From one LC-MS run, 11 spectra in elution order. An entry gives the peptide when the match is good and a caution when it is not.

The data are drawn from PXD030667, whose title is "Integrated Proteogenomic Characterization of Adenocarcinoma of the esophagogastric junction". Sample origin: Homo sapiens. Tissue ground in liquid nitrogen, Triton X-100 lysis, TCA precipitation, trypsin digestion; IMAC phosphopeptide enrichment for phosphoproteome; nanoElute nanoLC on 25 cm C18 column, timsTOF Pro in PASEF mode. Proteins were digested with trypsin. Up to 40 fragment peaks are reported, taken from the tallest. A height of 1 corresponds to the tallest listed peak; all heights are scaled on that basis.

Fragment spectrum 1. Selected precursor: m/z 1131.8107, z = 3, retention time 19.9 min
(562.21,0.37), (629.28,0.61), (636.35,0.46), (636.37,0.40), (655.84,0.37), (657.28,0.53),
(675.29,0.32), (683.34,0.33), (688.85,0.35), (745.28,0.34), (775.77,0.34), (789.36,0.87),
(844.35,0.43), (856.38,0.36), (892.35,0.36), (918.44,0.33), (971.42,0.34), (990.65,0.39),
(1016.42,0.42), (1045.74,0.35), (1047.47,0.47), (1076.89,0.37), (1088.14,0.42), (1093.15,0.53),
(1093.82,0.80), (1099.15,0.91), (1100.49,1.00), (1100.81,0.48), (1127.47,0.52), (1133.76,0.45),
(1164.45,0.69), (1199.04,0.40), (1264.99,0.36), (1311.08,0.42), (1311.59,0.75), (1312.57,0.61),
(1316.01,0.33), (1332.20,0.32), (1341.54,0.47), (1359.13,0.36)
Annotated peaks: 636.35 y6, 655.84 y13++, 1311.08 y25++, 1264.99 b25++, 1359.13 y26-NH3++, 562.21 b7-H3PO4, 675.29 b8-H3PO4, 1076.89 b21-H2O++, 1099.15 p-H3PO4+++, 1311.59 y25++ iso1
ID: S[Phospho]GSSSSSIPESQSNHSNQSDSGVSDTQPAGHVR (30%) or SGSSSS[Phospho]SIPESQSNHSNQSDSGVSDTQPAGHVR (5%) or SGSSS[Phospho]SSIPESQSNHSNQSDSGVSDTQPAGHVR (5%) or SGSS[Phospho]SSSIPESQSNHSNQSDSGVSDTQPAGHVR (5%)
Observed mass: 3392.410 Da

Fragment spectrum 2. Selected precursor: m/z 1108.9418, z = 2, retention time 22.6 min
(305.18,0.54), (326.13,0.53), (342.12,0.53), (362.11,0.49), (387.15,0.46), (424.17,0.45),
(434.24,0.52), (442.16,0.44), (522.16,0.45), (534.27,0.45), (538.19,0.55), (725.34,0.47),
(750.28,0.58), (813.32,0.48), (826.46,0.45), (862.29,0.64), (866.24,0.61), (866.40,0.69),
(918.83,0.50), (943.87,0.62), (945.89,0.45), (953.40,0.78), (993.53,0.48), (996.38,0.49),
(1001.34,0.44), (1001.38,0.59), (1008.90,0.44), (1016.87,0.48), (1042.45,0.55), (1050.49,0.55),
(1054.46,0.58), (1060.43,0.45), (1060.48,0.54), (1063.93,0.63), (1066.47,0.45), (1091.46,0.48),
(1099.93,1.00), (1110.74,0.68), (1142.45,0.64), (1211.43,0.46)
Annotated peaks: 305.18 y3, 866.40 y9, 953.40 y10, 1054.46 y11, 1099.93 p-H2O++
ID: TKS[Phospho]C[Carbamidomethyl]SGVEFSTSGSSNTDTGK (20%) or TKSC[Carbamidomethyl]S[Phospho]GVEFSTSGSSNTDTGK (15%) or T[Phospho]KSC[Carbamidomethyl]SGVEFSTSGSSNTDTGK (15%) or TKSC[Carbamidomethyl]SGVEFS[Phospho]TSGSSNTDTGK (10%)
Observed mass: 2215.869 Da

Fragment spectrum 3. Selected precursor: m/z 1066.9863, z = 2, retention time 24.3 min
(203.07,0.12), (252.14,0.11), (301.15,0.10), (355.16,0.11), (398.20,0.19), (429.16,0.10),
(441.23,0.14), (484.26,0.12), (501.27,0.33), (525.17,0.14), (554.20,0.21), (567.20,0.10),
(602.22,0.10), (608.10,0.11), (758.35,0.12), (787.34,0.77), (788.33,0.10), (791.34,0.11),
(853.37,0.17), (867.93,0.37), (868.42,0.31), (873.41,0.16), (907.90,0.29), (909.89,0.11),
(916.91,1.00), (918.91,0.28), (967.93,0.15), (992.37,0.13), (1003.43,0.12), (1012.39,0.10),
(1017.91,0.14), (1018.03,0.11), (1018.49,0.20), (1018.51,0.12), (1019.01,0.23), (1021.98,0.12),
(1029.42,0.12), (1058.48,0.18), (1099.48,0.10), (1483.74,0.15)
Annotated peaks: 501.27 y4, 758.35 y6, 791.34 y14++, 916.91 y17++, 301.15 b3, 398.20 b4, 867.93 y17-H3PO4++, 907.90 y17-H2O++, 1058.48 p-NH3++, 355.16 PQE internal
ID: AQTPPGPSLSGSKS[Phospho]PC[Carbamidomethyl]PQEK (70%) or AQTPPGPSLSGS[Phospho]KSPC[Carbamidomethyl]PQEK (10%) or AQTPPGPSLS[Phospho]GSKSPC[Carbamidomethyl]PQEK (5%)
Source protein: Serine/arginine repetitive matrix protein 2 (SRRM2, Q9UQ35) | Observed mass: 2131.958 Da

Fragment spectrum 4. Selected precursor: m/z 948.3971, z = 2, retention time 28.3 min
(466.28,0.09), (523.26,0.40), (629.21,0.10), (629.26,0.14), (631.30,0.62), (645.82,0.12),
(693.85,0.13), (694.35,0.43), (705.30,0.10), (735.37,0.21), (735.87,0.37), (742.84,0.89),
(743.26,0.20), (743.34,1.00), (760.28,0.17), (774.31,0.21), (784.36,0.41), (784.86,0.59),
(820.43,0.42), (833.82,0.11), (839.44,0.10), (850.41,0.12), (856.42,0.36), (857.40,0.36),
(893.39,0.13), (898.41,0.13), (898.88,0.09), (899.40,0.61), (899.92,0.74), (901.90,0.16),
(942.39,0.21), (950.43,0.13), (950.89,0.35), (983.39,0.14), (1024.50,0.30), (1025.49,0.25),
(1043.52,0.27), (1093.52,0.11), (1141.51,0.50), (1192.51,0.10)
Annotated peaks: 856.42 y8, 694.35 y6-H2O, 899.40 p-H3PO4++
ID: TTPES[Phospho]PPYSSGSYDSIK (30%) or TTPESPPYS[Phospho]SGSYDSIK (10%) or TT[Phospho]PESPPYSSGSYDSIK (5%)
Observed mass: 1894.780 Da

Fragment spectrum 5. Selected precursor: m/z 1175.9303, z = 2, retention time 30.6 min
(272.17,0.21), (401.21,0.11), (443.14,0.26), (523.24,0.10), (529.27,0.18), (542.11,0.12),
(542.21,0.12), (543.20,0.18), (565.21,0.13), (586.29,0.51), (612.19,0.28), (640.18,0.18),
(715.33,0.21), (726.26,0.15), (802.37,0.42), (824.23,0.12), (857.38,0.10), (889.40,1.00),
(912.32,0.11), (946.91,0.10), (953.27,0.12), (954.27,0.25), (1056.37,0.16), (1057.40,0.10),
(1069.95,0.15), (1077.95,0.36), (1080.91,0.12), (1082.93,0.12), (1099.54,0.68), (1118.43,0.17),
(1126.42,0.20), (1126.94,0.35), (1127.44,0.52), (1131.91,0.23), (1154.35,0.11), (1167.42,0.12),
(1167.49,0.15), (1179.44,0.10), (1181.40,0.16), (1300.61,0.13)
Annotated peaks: 272.17 y2, 401.21 y3, 529.27 y4, 586.29 y5, 715.33 y6, 802.37 y7, 889.40 y8, 1099.54 y10, 1300.61 y13, 1118.43 y20++, 640.18 b5, 443.14 b4-H3PO4, 542.21 b5-H3PO4, 824.23 b7-H3PO4, 953.27 b8-H3PO4, 1154.35 b11-H3PO4, 612.19 a5, 1126.94 p-H3PO4++, 1167.42 p-NH3++, 1127.44 p-H3PO4++ iso1
ID: DES[Phospho]EVS[Phospho]DEGGSPISSEGQEPR (95%)
Mass error: -2.7 ppm | Source protein: Cyclin-G-associated kinase (GAK, O14976) | Observed mass: 2349.846 Da | Order not fixed by the main ion series: E2-V5, S6-E8, G9-S11, P12-I13, P20-R21

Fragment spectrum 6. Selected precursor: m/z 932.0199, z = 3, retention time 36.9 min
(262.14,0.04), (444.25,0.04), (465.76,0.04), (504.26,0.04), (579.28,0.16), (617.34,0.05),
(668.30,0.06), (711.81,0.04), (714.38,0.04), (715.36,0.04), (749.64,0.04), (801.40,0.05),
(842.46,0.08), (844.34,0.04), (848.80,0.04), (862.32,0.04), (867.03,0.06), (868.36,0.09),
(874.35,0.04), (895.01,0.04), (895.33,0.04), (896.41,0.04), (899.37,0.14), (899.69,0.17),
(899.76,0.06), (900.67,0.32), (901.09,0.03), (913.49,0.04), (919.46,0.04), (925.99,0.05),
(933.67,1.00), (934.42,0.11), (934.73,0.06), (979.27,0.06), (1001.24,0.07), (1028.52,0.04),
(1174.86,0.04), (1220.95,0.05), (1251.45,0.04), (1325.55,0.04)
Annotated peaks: 1001.24 y7, 668.30 b11++, 711.81 b12++, 899.37 p-H3PO4+++
ID: HIVNHDDVFEESEELS[Phospho]S[Phospho]DEEM[Oxidation]K (45%) or HIVNHDDVFEES[Phospho]EELS[Phospho]SDEEM[Oxidation]K (5%) or HIVNHDDVFEES[Phospho]EELSS[Phospho]DEEM[Oxidation]K (5%)
Observed mass: 2793.038 Da

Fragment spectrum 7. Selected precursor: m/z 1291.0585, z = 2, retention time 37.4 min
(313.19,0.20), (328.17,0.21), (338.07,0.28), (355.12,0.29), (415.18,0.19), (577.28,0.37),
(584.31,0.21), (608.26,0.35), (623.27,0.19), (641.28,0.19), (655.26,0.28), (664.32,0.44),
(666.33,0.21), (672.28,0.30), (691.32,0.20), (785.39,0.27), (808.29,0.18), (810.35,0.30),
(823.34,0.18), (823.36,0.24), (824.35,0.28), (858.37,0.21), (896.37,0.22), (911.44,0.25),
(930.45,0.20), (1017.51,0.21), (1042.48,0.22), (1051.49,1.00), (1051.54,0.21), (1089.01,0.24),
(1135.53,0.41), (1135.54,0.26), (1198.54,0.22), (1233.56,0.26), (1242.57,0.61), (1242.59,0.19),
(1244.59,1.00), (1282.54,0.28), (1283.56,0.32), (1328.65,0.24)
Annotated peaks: 664.32 y6, 1244.59 y11, 1051.49 y19++, 1135.54 y21++, 911.44 y8-H2O, 1042.48 y19-H2O++, 1198.54 y23-H2O++, 608.26 b7-H3PO4, 810.35 b9-H3PO4, 1282.54 p-NH3++, 672.28 PETTNE internal
ID: S[Phospho]GSPAPETTNESVPFAQHSSLDSR (55%) or SGS[Phospho]PAPETTNESVPFAQHSSLDSR (35%)
Source protein: Histone-lysine N-methyltransferase SETD1A (SETD1A, O15047) | Observed mass: 2580.102 Da

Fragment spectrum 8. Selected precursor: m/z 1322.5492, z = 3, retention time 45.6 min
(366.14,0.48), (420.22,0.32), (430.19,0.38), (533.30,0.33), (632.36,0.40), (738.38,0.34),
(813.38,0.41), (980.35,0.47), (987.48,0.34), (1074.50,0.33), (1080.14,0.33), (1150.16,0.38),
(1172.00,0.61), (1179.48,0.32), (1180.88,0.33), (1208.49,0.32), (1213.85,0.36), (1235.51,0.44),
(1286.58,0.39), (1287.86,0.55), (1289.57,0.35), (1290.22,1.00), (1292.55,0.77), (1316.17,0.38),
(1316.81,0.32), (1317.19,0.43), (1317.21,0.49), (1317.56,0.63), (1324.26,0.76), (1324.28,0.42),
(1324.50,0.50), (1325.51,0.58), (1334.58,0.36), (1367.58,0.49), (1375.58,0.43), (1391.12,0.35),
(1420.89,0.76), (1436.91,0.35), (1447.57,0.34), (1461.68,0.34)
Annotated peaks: 420.22 y4, 533.30 y5, 1208.49 y22++, 1235.51 y34+++, 430.19 b5, 987.48 b10, 1074.50 b11
ID: SSSPAPEFLASS[Phospho]PPDNKSPDEATAADQES[Phospho]EDDLSASR (40%) or SSSPAPEFLASSPPDNKS[Phospho]PDEATAADQES[Phospho]EDDLSASR (5%) or SSSPAPEFLASS[Phospho]PPDNKS[Phospho]PDEATAADQESEDDLSASR (5%)
Observed mass: 3964.626 Da

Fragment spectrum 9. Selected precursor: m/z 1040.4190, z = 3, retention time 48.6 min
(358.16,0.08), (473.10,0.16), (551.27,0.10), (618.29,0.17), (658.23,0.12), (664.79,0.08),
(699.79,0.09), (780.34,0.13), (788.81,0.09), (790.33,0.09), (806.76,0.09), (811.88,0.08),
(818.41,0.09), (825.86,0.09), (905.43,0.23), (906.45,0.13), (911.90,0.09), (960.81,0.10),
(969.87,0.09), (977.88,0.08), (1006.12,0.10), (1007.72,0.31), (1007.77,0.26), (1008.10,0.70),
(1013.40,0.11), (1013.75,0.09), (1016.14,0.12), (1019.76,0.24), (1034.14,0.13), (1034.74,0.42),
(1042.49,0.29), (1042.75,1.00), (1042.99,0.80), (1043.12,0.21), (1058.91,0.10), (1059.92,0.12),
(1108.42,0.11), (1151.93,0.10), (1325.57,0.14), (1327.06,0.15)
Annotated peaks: 618.29 y5, 818.41 y7, 905.43 y8, 664.79 y11++, 358.16 b3, 969.87 b16++, 1058.91 b18-H3PO4++, 1007.77 p-H3PO4+++, 1034.74 p-NH3+++, 1008.10 p-H3PO4+++ iso1
ID: LEDS[Phospho]EVRSVASNQS[Phospho]EM[Oxidation]EFSSLQDMPK (15%) or LEDSEVRS[Phospho]VASNQS[Phospho]EM[Oxidation]EFSSLQDMPK (10%) or LEDSEVRSVAS[Phospho]NQS[Phospho]EM[Oxidation]EFSSLQDMPK (10%) or LEDS[Phospho]EVRSVAS[Phospho]NQSEM[Oxidation]EFSSLQDMPK (10%)
Observed mass: 3118.235 Da

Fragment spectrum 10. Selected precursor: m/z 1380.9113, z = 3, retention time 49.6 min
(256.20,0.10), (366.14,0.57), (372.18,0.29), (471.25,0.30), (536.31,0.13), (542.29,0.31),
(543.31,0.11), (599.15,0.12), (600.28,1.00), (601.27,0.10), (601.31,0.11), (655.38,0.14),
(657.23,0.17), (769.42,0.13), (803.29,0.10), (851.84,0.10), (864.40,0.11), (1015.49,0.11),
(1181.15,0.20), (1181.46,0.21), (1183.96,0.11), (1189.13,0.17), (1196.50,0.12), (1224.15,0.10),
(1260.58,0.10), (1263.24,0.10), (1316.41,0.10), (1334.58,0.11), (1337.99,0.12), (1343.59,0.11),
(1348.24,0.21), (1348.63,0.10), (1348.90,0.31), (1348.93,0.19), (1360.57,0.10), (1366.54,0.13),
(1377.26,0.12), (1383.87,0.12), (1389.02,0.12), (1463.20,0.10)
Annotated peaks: -
ID: none found
Observed mass: 4139.712 Da

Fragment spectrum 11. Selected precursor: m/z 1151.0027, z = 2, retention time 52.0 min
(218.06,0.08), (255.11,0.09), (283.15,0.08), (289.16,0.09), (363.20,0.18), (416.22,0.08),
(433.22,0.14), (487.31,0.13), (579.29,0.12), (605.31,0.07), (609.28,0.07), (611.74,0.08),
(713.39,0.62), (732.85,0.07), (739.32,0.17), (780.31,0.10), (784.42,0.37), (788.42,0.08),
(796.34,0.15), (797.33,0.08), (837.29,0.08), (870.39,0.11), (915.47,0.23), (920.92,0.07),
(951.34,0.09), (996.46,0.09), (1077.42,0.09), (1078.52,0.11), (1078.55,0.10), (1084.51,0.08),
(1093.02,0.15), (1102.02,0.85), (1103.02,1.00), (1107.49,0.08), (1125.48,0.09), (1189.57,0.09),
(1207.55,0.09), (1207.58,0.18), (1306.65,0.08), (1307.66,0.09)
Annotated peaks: 289.16 y2, 487.31 y4, 713.39 y6, 784.42 y7, 915.47 y8, 1078.52 y9, 1207.58 y10, 1306.65 y11, 732.85 y13++, 363.20 b3, 837.29 b6, 1189.57 y10-H2O, 920.92 y16-H3PO4++, 579.29 b5-H3PO4, 739.32 b6-H3PO4, 796.34 b7-H3PO4, 996.46 b9-H3PO4, 1077.42 b9-NH3, 1125.48 b10-H3PO4, 1102.02 p-H3PO4++, 218.06 C[Carbamidomethyl]G internal, 1307.66 y11 iso1
ID: KAYS[Phospho]FC[Carbamidomethyl]GTVEYMAPEVVNR (98%)
Mass error: -4.3 ppm | Observed mass: 2299.991 Da | Order not fixed by the main ion series: K1-Y3, S4-C6, G7-T8, P14-E15, N18-R19